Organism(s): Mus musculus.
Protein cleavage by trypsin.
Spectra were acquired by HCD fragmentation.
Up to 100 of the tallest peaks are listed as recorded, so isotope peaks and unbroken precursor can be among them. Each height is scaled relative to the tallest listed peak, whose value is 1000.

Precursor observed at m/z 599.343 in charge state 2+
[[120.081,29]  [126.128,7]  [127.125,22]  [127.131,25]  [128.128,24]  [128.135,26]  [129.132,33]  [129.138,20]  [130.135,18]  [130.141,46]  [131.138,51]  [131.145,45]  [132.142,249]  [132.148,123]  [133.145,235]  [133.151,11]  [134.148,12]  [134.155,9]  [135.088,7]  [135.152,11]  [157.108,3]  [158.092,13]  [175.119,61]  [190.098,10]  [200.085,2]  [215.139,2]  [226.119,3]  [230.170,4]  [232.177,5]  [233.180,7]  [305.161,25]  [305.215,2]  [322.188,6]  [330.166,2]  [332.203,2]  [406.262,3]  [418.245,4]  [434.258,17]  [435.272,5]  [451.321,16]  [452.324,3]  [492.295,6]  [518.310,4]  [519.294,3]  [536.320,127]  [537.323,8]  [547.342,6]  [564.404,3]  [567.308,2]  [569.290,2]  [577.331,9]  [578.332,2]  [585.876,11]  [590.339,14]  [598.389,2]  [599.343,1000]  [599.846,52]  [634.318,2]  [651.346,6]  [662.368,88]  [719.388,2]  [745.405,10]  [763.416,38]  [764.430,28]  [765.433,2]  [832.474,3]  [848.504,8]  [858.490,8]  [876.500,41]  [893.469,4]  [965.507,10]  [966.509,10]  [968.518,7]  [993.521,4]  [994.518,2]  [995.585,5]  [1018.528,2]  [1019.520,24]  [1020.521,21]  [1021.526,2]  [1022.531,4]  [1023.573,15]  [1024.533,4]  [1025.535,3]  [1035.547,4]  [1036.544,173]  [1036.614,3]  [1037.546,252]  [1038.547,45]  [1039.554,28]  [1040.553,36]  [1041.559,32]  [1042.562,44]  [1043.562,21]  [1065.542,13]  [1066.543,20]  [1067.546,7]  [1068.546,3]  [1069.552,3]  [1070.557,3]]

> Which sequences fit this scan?
  [+304.2071]-ELDTLFR: 99%

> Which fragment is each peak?
175.119: y1 +R | 322.188: y2 +F | 435.272: y3 +L | 536.320: y4 +T | 651.346: y5 +D | 764.430: y6 +L | 434.258: b1 +[+304.2071]-E | 547.342: b2 +L | 662.368: b3 +D | 763.416: b4 +T | 876.500: b5 +L | 1023.573: b6 +F | 157.108: y1-H2O | 158.092: y1-NH3 | 305.161: y2-NH3 | 418.245: y3-NH3 | 518.310: y4-H2O | 519.294: y4-NH3 | 634.318: y5-NH3 | 745.405: b4-H2O | 858.490: b5-H2O | 406.262: a1 | 848.504: a5 | 590.339: parent-H2O(2+) | 599.343: parent(2+) | 215.139: TL internal | 330.166: LDT internal | 120.081: Imm-F | 305.215: intact tag | 126.128: tag reporter | 127.125: tag reporter | 127.131: tag reporter | 128.128: tag reporter | 128.135: tag reporter | 129.132: tag reporter | 129.138: tag reporter | 130.135: tag reporter | 130.141: tag reporter | 131.138: tag reporter | 131.145: tag reporter | 132.142: tag reporter | 132.148: tag reporter | 133.145: tag reporter | 133.151: tag reporter | 134.148: tag reporter | 134.155: tag reporter | 135.152: tag reporter | 537.323: y4 M+1 | 599.846: parent(2+) M+1 | 765.433: y6 M+1

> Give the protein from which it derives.
Exportin-5 (Xpo5, Q924C1), residues 138 to 144.

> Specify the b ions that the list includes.
b1, b2, b3, b4, b5 and b6.

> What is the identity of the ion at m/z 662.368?
For m/z 662.368, the assignment is b3: the first 3 residues (ELD), charge 1+.

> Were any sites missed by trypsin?
There are none.